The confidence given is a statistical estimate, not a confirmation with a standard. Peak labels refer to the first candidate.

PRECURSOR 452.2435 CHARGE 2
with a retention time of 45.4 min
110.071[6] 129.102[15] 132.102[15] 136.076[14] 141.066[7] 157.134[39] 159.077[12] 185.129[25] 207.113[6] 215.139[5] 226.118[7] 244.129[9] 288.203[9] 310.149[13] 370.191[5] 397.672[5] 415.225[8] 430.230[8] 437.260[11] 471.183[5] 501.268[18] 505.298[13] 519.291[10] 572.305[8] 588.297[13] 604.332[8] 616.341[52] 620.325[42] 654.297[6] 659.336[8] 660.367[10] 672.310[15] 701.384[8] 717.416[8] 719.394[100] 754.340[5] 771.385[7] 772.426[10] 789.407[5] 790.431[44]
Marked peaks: 132.102 = y1 +L, 244.129 = b2 +KD, 501.268 = b5 +VTG, 572.305 = b6 +A, 226.118 = b2-H2O
Peptide call: KDVTGAEAL
Certainty: 0.90
Modifications: none
Calculated mass: 902.4709 Da
Precursor error: +1.7 ppm
Bond coverage: 4 of 8
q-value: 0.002
Protein: Spectrin alpha chain, non-erythrocytic 1 (SPTAN1, Q13813)
Likely also present: LAVDKSASL, charge 2, m/z 452.26; its peaks: 185.129 = b2, 505.298 = y5, 620.325 = y6, 719.394 = y7, 772.426 = b8, 790.431 = y8

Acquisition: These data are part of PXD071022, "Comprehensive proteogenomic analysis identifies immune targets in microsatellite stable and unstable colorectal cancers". The sample derives from Homo sapiens. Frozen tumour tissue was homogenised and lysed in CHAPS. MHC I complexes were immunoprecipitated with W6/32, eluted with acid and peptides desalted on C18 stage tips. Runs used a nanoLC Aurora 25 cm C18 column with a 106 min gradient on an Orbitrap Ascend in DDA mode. Conditions of this sample: material: primary tumor tissue (large intestine); clinical group: colorectal adenocarcinoma; extract: HLA class I peptides (W6/32 immunoprecipitation). The spectra come from peptides that were not subjected to protease digestion. Acquisition instrument: Orbitrap Ascend.